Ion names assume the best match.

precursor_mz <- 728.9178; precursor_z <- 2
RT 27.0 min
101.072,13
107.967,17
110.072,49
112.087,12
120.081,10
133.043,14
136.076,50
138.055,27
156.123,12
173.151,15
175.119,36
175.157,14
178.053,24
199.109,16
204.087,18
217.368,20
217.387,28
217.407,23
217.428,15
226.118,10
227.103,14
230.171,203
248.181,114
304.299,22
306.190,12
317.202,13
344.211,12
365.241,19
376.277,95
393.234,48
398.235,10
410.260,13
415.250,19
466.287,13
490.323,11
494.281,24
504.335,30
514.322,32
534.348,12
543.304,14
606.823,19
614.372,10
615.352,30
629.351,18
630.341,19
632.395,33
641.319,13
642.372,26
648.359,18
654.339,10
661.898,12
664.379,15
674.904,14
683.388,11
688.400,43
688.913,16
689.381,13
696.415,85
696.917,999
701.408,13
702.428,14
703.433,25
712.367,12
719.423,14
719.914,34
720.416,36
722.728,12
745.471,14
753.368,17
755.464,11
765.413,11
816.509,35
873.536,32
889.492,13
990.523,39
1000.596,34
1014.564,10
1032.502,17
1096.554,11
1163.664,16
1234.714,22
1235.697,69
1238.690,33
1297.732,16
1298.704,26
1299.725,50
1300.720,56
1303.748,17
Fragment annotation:
ion	m/z
Q immonium	101.072
Y immonium	136.076
tag ion	230.171
a1	365.241
y1	376.277
b1	393.234
a2	466.287
b2	494.281
y2	504.335
y3	632.395
b3	641.319
b4-CH4SO	648.359
p-CH4SO(2+)	696.917
p-H2O(2+)	719.914
p-H2O(2+) iso1	720.416
y4	745.471
y5	816.509
y7-CH4SO	1000.596
What it could be: {"(tmt)-YTM(ox)ALQQK(tmt)": "90%"}
Matched intensity: 52%
Bond coverage: 7 of 7
Protein: Anaphase promoting complex subunit 7 (Anapc7, D3ZIT4)
Location: 133-140
Organism: Rattus norvegicus
Order not shown by the fragments: none

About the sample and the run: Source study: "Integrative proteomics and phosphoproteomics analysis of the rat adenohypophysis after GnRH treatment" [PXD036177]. The sample is from Rattus norvegicus. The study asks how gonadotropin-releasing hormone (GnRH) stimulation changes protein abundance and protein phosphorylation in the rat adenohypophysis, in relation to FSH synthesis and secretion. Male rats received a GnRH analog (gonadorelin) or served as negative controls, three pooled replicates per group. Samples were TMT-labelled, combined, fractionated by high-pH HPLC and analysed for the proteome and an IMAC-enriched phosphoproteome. Experimental condition: material: adenohypophysis; multiplexed conditions: negative control and GnRH (gonadorelin) treated. Digestion was done with trypsin. Run on Q Exactive HF, fragmented with HCD.